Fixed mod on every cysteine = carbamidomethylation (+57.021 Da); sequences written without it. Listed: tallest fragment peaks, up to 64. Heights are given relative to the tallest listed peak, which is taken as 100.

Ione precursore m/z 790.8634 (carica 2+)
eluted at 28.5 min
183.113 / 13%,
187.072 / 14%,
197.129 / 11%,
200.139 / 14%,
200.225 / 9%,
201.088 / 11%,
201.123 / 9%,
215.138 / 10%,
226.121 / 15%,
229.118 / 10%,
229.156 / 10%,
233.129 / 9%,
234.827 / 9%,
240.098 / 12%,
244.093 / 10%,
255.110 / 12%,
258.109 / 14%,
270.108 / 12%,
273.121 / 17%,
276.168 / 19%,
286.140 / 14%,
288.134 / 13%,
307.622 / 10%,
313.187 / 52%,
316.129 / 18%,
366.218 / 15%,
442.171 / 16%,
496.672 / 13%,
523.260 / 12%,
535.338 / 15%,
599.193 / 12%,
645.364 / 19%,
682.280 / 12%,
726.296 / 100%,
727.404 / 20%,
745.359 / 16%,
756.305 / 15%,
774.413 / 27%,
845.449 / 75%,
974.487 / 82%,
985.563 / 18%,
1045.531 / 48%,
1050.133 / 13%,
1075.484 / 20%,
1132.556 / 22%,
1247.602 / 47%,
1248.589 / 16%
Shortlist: {"EGFDSAEAEQQLTR": "99%"}
PTMs: none | Elemental formula: C65H101N19O27 | Theoretical neutral mass: 1579.7114 Da | Bonds covered: 9 of 13 | Measured neutral mass: 1579.712 Da
Identified fragments: y2+ (276.17), y5+ (645.36), y6+ (774.41), y7+ (845.45), y8+ (974.49), y9+ (1045.53), y9++ (523.26), y10+ (1132.56), y11+ (1247.60), b2+ (187.07), b3-H2O+ (316.13)

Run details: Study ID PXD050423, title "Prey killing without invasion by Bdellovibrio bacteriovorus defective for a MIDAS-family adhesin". The sample: organism: Escherichia coli prey with Bdellovibrio bacteriovorus predator; strain: B. bacteriovorus HD100 Δbd0875 on E. coli S17-1; material: empty bdelloplasts enriched by Percoll gradient; genotype: predator deletion of bd0875 (MIDAS adhesin). Enzymatic digestion was performed using trypsin. Precursors were fragmented using HCD; instrument: Q Exactive.